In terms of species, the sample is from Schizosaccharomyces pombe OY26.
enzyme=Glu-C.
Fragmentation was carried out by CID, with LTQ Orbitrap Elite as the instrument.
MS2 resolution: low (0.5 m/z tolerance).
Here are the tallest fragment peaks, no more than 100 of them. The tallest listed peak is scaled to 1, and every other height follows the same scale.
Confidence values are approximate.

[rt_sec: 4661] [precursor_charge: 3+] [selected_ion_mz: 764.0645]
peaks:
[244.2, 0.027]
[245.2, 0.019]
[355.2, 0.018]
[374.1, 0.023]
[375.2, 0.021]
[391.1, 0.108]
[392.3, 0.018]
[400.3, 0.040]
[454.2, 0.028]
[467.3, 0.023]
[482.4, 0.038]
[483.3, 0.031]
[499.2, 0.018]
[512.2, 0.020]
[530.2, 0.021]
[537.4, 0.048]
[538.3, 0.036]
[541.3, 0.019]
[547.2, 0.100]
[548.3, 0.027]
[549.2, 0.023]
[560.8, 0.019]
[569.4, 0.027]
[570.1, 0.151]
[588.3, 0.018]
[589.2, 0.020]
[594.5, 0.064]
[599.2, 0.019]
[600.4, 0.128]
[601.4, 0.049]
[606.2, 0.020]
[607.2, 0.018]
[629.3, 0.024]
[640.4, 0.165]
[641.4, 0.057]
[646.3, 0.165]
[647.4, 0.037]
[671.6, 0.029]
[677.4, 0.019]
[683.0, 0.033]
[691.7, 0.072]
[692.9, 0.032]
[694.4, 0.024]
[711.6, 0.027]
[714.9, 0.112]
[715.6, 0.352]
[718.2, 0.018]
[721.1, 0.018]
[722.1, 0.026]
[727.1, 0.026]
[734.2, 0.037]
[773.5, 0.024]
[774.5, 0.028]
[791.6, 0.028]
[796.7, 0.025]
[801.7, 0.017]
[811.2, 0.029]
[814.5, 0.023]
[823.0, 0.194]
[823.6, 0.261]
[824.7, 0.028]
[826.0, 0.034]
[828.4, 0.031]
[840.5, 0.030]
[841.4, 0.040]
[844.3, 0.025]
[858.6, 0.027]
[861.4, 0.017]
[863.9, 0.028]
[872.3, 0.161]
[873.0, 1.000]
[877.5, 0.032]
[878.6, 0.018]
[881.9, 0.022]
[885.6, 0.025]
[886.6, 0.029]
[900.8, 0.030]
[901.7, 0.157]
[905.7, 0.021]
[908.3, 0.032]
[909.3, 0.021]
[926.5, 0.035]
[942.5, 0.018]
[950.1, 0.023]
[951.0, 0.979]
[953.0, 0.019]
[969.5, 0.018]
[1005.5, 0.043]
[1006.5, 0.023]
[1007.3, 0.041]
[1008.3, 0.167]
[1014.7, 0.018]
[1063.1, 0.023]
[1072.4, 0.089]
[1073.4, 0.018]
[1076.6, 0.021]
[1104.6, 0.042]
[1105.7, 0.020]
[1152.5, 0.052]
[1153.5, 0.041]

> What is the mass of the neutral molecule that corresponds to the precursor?
It comes to 2289.172 Da, via (m/z − 1.00728) × 3.

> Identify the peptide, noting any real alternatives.
RVIISAPSKDAPM[+15.9949]YVVGVNEE (secure)

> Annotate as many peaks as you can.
{"374.1": "y3-NH3", "391.1": "y3", "392.3": "y3 isotope", "482.4": "b4", "547.2": "y5", "548.3": "y5 isotope", "569.4": "b5", "570.1": "b11^2+", "629.3": "y6-NH3", "640.4": "b6", "641.4": "b6 isotope", "646.3": "y6", "647.4": "y6 isotope", "773.5": "b14^2+", "823.0": "b15^2+", "826.0": "y15^2+", "872.3": "b16^2+", "951.0": "b18^2+", "1072.4": "b20^2+", "1152.5": "y10", "1153.5": "y10 isotope"}

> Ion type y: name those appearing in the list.
y3, y5, y6, y10 and y15.